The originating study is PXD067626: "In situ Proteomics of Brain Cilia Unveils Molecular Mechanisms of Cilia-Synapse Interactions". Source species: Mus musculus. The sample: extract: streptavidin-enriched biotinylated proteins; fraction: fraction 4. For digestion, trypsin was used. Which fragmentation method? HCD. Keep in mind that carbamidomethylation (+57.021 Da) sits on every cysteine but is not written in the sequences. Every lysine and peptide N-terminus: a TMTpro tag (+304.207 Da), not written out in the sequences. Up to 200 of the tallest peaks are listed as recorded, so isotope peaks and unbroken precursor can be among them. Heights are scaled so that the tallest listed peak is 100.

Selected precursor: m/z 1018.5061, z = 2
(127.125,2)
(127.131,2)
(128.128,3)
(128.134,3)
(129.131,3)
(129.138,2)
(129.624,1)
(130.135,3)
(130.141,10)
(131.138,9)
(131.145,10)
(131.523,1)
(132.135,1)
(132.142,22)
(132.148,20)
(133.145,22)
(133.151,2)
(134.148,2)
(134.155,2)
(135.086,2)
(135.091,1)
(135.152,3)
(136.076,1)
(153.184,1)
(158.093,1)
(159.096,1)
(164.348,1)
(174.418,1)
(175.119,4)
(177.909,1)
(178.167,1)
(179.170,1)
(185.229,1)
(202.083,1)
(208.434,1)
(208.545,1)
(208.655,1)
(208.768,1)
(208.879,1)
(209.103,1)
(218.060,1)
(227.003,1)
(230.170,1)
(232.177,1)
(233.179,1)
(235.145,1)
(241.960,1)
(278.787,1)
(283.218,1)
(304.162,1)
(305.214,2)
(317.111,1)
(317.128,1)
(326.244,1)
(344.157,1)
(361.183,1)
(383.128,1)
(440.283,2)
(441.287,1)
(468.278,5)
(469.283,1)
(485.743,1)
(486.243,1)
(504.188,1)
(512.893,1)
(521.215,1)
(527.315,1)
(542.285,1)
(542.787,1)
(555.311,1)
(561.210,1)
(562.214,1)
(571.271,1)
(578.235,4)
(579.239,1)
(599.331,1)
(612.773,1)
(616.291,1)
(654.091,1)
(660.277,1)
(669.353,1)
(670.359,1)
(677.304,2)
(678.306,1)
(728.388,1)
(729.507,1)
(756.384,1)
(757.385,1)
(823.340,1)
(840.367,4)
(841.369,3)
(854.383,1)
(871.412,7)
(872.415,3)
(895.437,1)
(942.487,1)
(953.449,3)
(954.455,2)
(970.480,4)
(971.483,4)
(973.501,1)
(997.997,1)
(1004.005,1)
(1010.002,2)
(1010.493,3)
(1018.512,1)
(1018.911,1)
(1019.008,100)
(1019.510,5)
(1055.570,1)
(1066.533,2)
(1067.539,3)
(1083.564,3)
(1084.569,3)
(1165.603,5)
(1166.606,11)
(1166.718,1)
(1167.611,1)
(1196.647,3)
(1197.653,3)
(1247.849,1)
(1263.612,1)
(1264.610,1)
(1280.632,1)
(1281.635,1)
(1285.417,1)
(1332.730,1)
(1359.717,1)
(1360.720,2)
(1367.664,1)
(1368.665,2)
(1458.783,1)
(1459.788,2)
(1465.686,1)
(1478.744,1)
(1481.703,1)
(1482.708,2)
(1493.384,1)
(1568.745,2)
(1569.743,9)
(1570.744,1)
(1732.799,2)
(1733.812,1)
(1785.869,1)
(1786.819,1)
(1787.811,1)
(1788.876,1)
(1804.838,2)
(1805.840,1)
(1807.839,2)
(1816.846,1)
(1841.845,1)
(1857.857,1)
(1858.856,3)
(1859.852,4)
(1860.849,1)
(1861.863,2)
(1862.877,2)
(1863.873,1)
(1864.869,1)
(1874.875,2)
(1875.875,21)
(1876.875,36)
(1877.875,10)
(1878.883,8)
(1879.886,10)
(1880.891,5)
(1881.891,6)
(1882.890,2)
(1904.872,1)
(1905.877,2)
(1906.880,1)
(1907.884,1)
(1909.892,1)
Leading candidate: YSNSDVIIYVGCGER
Match probability: 99%
Mods: only the fixed ones
Monoisotopic mass: 2035.0005 Da
Cleavages seen: 14 of 14
Protein match: V-type proton ATPase catalytic subunit A (Atp6v1a, P50516)
Organism: Mus musculus
Measured neutral mass: 2034.998 Da
Labelled peaks: y(1) = 175.119 | y(2) = 304.162 | y(3) = 361.183 | y(4) = 521.215 | y(5) = 578.235 | y(6) = 677.304 | y(7) = 840.367 | y(8) = 953.449 | y(9) = 1066.533 | y(10) = 1165.603 | y(11) = 1280.632 | y(12) = 1367.664 | y(13) = 1481.703 | y(14) = 1568.745 | b(1) = 468.278 | b(2) = 555.311 | b(3) = 669.353 | b(4) = 756.384 | b(5) = 871.412 | b(6) = 970.480 | b(7) = 1083.564 | b(8) = 1196.647 | b(9) = 1359.717 | b(10) = 1458.783 | y(1)-NH3 = 158.093 | y(3)-NH3 = 344.157 | y(4)-NH3 = 504.188 | y(5)-NH3 = 561.210 | y(6)-NH3 = 660.277 | y(7)-NH3 = 823.340 | y(11)-NH3 = 1263.612 | b(5)-NH3 = 854.383 | a(1) = 440.283 | a(2) = 527.315 | a(4) = 728.388 | a(6) = 942.487 | a(7) = 1055.570 | precursor-NH3^2 = 1010.002 | precursor^2 = 1018.512 | int. NSD = 317.111 | int. VGC = 317.128 | int. VII = 326.244 | immonium Y = 136.076 | tag ion = 305.214 | tag reporter = 127.125 | tag reporter = 127.131 | tag reporter = 128.128 | tag reporter = 128.134 | tag reporter = 129.131 | tag reporter = 129.138 | tag reporter = 130.135 | tag reporter = 130.141 | tag reporter = 131.138 | tag reporter = 131.145 | tag reporter = 132.135 | tag reporter = 132.142 | tag reporter = 132.148 | tag reporter = 133.145 | tag reporter = 133.151 | tag reporter = 134.148 | tag reporter = 134.155 | tag reporter = 135.152 | a(1) iso1 = 441.287 | b(1) iso1 = 469.283 | y(5)-NH3 iso1 = 562.214 | y(5) iso1 = 579.239 | b(3) iso1 = 670.359 | y(6) iso1 = 678.306 | b(4) iso1 = 757.385 | y(7) iso1 = 841.369 | b(5) iso1 = 872.415 | y(8) iso1 = 954.455 | b(6) iso1 = 971.483 | y(9) iso1 = 1067.539 | b(7) iso1 = 1084.569 | b(8) iso1 = 1197.653 | y(11)-NH3 iso1 = 1264.610